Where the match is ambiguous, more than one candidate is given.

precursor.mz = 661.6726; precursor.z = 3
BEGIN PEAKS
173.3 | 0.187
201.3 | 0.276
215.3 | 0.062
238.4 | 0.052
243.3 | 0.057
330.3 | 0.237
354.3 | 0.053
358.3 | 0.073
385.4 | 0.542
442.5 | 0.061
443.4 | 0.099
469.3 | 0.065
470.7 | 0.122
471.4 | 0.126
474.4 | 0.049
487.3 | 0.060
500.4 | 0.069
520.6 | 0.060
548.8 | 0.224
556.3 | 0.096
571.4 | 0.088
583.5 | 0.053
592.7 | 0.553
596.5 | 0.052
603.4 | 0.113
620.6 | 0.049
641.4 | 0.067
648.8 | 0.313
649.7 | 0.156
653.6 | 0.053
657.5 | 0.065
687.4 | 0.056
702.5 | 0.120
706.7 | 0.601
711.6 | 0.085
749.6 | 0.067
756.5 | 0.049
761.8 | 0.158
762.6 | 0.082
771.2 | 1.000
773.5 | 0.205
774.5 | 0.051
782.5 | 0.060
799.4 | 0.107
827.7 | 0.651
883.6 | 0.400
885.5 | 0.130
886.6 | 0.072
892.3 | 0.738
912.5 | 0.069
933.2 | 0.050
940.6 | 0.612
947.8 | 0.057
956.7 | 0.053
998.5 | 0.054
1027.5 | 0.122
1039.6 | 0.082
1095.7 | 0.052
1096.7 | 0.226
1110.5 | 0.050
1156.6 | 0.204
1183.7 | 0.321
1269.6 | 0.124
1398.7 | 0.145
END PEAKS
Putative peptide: AEELEDISGVGPSKADPLR - firm, 99%
Mods: none
Formula: C84H139N23O32
Theoretical neutral mass: 1981.9956 Da
Mass error: +0.2 ppm
Bond coverage: 14 of 18
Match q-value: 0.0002
Peak assignments: {"y3 +PLR": 385.4, "y4 +D": 500.4, "y5 +A": 571.4, "y8 +PSK": 883.6, "y8++": 442.5, "y9 +G": 940.6, "y9++": 470.7, "y10 +V": 1039.6, "y10++": 520.6, "y11 +G": 1096.7, "y11++": 548.8, "y12 +S": 1183.7, "y12++": 592.7, "y13++ +I": 648.8, "y14++ +D": 706.7, "y15++ +E": 771.2, "y16++ +L": 827.7, "y17++ +E": 892.3, "y18++ +E": 956.7, "b2 +AE": 201.3, "b3 +E": 330.3, "b4 +L": 443.4, "b6 +ED": 687.4, "y12-H2O++": 583.5, "y18-H2O++": 947.8, "b7-H2O": 782.5, "a2": 173.3}

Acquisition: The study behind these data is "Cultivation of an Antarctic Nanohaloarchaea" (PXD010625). Conditions of this sample: run type: fraction series; organism: Candidatus Nanohaloarchaeum antarcticus with Halorubrum lacusprofundi (enrichment co-culture); material: cells (whole cell protein extract); extract: SDS-PAGE gel slice, in-gel trypsin digest; fraction: gel slice below 52 kDa. Proteins were subjected to digestion with trypsin. Acquisition instrument: Orbitrap Fusion Lumos. MS2 resolution: low (0.5 m/z tolerance).